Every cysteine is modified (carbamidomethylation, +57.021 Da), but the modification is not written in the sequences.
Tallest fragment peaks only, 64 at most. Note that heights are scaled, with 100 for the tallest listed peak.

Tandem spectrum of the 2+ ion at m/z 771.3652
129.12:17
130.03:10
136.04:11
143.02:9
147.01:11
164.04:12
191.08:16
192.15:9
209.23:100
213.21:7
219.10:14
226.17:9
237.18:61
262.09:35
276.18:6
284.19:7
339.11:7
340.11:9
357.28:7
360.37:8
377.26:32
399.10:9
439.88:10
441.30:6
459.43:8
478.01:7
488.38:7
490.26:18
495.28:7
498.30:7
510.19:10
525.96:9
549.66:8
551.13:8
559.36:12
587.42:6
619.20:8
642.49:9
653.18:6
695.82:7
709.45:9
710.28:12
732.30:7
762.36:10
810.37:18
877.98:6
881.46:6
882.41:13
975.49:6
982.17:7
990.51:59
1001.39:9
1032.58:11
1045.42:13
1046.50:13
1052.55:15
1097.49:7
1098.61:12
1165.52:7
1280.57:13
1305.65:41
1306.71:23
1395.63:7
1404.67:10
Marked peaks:
209.23 → a2+
237.18 → b2+
1305.65 → y11+
262.09 → y2+
377.26 → y3+ or b4-H2O+
1306.71 → y11+ 13C
490.26 → y4+
810.37 → b7+
129.12 → y1-H2O+
1052.55 → b9+
219.10 → b2-H2O+
1280.57 → b11+
1032.58 → y8+
147.01 → y1+
510.19 → b5+
762.36 → parent-H2O++
1404.67 → y12+
619.20 → y5+
732.30 → y6+
1165.52 → b10+
1395.63 → b12+
276.18 → b3-H2O+
Candidate sequences:
1. HVGTDWNIEIDDK	0.99
Formula: C67H100N18O24
Mass error: +0.0 ppm
Explained intensity: 53%
Backbone bonds with an ion: 9 of 12
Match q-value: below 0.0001
From protein: Chaperone protein DnaK (dnaK, A0QQC8)
Position in protein: 72-84
Species: Mycolicibacterium smegmatis
Observed mass: 1540.716 Da

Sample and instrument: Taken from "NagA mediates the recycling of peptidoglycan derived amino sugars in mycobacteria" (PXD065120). Organism: Mycolicibacterium smegmatis. Enzymatic digestion was performed using trypsin. The experiment used Orbitrap Fusion as its mass spectrometer. Low-resolution MS/MS; allow 0.5 m/z on fragment masses.